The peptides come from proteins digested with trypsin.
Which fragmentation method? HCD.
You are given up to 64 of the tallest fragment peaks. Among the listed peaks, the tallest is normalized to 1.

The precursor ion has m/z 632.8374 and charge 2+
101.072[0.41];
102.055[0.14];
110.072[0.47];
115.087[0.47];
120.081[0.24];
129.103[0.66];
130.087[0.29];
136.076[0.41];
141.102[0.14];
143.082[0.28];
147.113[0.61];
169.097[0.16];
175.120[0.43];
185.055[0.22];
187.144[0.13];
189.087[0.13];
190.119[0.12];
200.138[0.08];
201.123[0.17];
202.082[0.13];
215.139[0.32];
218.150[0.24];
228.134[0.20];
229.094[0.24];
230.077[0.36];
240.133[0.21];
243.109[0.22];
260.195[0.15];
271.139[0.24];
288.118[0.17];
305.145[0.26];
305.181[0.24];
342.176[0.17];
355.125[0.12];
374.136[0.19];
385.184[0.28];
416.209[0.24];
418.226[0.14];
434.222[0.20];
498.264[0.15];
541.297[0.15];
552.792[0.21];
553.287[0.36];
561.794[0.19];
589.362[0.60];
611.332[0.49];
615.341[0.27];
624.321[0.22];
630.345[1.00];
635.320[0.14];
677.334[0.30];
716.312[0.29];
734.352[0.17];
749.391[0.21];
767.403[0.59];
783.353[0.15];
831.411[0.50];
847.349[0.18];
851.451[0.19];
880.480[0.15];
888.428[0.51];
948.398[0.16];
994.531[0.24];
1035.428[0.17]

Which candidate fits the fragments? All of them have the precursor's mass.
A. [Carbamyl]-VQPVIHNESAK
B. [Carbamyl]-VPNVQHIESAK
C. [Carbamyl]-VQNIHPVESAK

[Carbamyl]-VQNIHPVESAK (C).

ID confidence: secure
Assignments: 101.072 = imm(Q) | 102.055 = imm(E) | 110.072 = imm(H) | 115.087 = a1 | 129.103 = y1-H2O | 130.087 = y1-NH3 | 143.082 = b1 | 147.113 = y1 | 200.138 = y2-H2O | 201.123 = y2-NH3 | 218.150 = y2 | 228.134 = int(NI) | 243.109 = int(QN) | 271.139 = b2 | 288.118 = int(ESA) | 305.181 = y3 | 385.184 = b3 | 416.209 = y4-H2O | 434.222 = y4 | 498.264 = b4 | 552.792 = y10-H2O^2+ | 553.287 = y10-NH3^2+ | 561.794 = y10^2+ | 624.321 = precursor-NH3^2+ | 630.345 = y6 | 635.320 = b5 | 749.391 = y7-H2O | 767.403 = y7 | 880.480 = y8 | 994.531 = y9